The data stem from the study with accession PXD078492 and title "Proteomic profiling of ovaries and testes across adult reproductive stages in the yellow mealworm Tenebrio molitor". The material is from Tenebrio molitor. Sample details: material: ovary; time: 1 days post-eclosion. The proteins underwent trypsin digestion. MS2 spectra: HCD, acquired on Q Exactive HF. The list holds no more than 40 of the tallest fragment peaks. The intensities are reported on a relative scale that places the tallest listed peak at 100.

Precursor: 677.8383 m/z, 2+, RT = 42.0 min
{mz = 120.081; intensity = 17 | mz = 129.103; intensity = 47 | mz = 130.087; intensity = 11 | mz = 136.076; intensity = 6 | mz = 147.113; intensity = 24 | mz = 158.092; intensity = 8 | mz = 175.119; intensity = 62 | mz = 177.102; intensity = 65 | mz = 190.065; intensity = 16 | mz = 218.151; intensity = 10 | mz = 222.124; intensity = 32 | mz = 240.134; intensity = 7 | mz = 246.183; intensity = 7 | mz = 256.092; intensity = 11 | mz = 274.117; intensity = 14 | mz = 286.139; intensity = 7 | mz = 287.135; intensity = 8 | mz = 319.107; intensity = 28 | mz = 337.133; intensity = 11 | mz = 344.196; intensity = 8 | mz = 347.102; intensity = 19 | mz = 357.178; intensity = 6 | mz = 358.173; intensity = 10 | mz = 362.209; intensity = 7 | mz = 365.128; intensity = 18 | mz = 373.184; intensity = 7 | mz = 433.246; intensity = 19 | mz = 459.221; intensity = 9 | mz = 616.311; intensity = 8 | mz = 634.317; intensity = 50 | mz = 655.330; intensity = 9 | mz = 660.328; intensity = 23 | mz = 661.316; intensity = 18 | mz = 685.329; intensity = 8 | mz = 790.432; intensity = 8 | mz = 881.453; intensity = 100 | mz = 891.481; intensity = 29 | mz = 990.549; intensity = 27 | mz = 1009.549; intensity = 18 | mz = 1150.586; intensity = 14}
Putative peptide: [Carbamidomethyl]-FC[Carbamidomethyl]VTSKDELAK
Confidence in the match: 85%
Mods: carbamidomethylation on the N-terminus and carbamidomethylation on C2; Chemical formula: C58H95N15O20S; Mass error: +1.6 ppm; Intensity explained: 35%; Bond coverage: 6 of 10; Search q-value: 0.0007; Protein match: Transferrin-like domain-containing protein (GEV33_008718, A0A8J6LC27); Organism: Tenebrio molitor; Order not fixed by the main ion series: S5-L9
Fragment assignments:
120.08 Imm-F
129.10 y1-H2O
130.09 y1-NH3
147.11 y1
177.10 a1
218.15 y2
337.13 a2
365.13 b2
790.43 y7
891.48 y8
990.55 y9
1150.59 y10